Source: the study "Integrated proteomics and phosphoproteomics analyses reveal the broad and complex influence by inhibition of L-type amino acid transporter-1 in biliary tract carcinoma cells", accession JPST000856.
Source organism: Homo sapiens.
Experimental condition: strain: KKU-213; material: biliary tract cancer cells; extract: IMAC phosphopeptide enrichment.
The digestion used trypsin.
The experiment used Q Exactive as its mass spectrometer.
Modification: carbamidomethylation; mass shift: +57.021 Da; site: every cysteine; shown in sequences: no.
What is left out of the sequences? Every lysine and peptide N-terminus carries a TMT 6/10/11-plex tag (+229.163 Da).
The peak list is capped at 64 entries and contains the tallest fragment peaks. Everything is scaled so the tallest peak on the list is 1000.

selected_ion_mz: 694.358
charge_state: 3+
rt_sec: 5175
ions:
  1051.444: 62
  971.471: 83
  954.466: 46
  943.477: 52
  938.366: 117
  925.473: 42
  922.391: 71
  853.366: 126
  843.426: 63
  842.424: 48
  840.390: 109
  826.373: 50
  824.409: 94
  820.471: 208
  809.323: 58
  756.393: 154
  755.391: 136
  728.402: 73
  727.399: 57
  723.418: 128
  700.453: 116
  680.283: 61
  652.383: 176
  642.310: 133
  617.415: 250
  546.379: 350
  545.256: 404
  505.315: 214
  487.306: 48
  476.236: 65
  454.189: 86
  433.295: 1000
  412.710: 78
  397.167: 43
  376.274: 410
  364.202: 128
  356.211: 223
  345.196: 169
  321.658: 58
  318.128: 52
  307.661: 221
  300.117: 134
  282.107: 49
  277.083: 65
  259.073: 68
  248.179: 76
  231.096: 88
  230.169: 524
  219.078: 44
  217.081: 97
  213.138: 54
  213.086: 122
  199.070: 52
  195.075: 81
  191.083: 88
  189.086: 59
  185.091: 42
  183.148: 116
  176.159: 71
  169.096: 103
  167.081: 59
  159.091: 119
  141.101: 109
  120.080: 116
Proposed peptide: GS[Phospho]PEEELPLPAFEK (99%)
Calculated monoisotopic mass: 2080.0535 Da; Backbone bonds with an ion: 10 of 13; From protein: Tight junction-associated protein 1 (TJAP1, Q5JTD0); Measured neutral mass: 2080.052 Da; Residues whose order the peaks leave open: G1-S2, P3-E4, P8-L9
Assigned peaks: 376.274 -> y_1, 505.315 -> y_2, 652.383 -> y_3, 723.418 -> y_4, 820.471 -> y_5, 454.189 -> b_2, 680.283 -> b_4, 809.323 -> b_5, 938.366 -> b_6, 1051.444 -> b_7, 487.306 -> y_2-H2O, 356.211 -> b_2-H3PO4, 840.390 -> b_6-H3PO4, 120.080 -> imm(F), 230.169 -> whole tag